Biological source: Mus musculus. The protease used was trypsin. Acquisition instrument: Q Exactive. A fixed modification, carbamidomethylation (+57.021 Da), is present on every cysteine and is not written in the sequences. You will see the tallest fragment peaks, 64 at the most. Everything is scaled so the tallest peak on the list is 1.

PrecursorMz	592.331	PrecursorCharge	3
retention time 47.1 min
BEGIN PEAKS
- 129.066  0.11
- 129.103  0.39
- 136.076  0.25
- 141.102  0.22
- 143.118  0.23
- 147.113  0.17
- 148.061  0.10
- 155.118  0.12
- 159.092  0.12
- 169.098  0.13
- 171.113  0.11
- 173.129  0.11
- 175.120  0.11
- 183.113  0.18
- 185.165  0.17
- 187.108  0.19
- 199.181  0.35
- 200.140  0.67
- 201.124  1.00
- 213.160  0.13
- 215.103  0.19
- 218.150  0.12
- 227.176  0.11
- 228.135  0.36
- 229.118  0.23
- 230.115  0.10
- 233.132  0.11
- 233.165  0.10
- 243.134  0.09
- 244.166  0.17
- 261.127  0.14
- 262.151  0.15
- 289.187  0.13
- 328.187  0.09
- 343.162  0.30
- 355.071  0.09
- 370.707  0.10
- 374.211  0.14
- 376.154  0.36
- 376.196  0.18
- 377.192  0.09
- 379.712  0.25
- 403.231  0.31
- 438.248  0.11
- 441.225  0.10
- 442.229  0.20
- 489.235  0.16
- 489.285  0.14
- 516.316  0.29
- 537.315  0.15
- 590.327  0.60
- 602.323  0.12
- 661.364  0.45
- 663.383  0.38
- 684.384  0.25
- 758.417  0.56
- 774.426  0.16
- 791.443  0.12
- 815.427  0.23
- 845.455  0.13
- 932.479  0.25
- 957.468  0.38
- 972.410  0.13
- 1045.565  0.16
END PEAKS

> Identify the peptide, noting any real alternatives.
DIM[+15.9949]LIKLSSPATLNSR
Assignment confidence: 0.99

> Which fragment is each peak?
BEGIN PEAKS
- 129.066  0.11 [?]
- 129.103  0.39 [?]
- 136.076  0.25 [?]
- 141.102  0.22 [?]
- 143.118  0.23 [?]
- 147.113  0.17 [?]
- 148.061  0.10 [?]
- 155.118  0.12 [?]
- 159.092  0.12 [?]
- 169.098  0.13 [?]
- 171.113  0.11 [?]
- 173.129  0.11 [?]
- 175.120  0.11 [y1]
- 183.113  0.18 [?]
- 185.165  0.17 [?]
- 187.108  0.19 [?]
- 199.181  0.35 [?]
- 200.140  0.67 [?]
- 201.124  1.00 [a2]
- 213.160  0.13 [?]
- 215.103  0.19 [?]
- 218.150  0.12 [?]
- 227.176  0.11 [?]
- 228.135  0.36 [?]
- 229.118  0.23 [b2]
- 230.115  0.10 [?]
- 233.132  0.11 [?]
- 233.165  0.10 [?]
- 243.134  0.09 [?]
- 244.166  0.17 [?]
- 261.127  0.14 [?]
- 262.151  0.15 [y2]
- 289.187  0.13 [?]
- 328.187  0.09 [?]
- 343.162  0.30 [int. SSPA]
- 355.071  0.09 [?]
- 370.707  0.10 [y7-H2O^2]
- 374.211  0.14 [int. IM[+15.9949]L]
- 376.154  0.36 [b3]
- 376.196  0.18 [y3]
- 377.192  0.09 [?]
- 379.712  0.25 [y7^2]
- 403.231  0.31 [?]
- 438.248  0.11 [?]
- 441.225  0.10 [?]
- 442.229  0.20 [?]
- 489.235  0.16 [b4]
- 489.285  0.14 [?]
- 516.316  0.29 [?]
- 537.315  0.15 [?]
- 590.327  0.60 [y5]
- 602.323  0.12 [b5]
- 661.364  0.45 [y6]
- 663.383  0.38 [?]
- 684.384  0.25 [?]
- 758.417  0.56 [y7]
- 774.426  0.16 [?]
- 791.443  0.12 [?]
- 815.427  0.23 [?]
- 845.455  0.13 [y8]
- 932.479  0.25 [y9]
- 957.468  0.38 [?]
- 972.410  0.13 [?]
- 1045.565  0.16 [y10]
END PEAKS